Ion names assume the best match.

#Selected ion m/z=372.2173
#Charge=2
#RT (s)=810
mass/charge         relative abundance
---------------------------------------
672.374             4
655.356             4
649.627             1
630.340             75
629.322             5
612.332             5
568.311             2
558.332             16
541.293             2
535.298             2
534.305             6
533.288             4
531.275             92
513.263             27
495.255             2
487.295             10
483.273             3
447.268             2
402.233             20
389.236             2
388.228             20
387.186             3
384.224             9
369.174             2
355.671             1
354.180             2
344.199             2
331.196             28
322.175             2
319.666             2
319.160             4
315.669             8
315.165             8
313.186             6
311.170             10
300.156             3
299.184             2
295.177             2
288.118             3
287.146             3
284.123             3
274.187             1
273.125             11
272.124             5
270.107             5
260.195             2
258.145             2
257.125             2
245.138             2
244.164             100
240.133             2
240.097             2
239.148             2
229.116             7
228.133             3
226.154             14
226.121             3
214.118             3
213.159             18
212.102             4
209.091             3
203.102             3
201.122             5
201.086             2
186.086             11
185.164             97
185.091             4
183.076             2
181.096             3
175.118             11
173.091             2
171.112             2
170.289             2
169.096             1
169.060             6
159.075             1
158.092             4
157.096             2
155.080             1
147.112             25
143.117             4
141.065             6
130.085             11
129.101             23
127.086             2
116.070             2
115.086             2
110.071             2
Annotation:
129.101,y1-H2O
130.085,y1-NH3
141.065,int AS-H2O
147.112,y1
157.096,int SP-CO
159.075,int AS
173.091,int EA-CO
183.076,int EA-H2O
185.091,int SP
185.164,a2
201.086,int EA
201.122,int VE-CO
213.159,b2
226.154,y2-H2O
229.116,int VE
244.164,y2
270.107,int EAS-H2O
288.118,int EAS
300.156,int VEA
313.186,y3-H2O
331.196,y3
384.224,y4-H2O
387.186,int VEAS
402.233,y4
513.263,y5-H2O
531.275,y5
612.332,y6-H2O
630.340,y6
Best candidate: IVEASPK - very high, 99%
Modifications: none; Calculated monoisotopic mass: 742.4225 Da; Precursor error: -3.3 ppm; Matched intensity: 72%; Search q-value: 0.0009

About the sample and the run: enzyme=trypsin. Mass spectrometer: Orbitrap Exploris 480. Fragmentation method: HCD.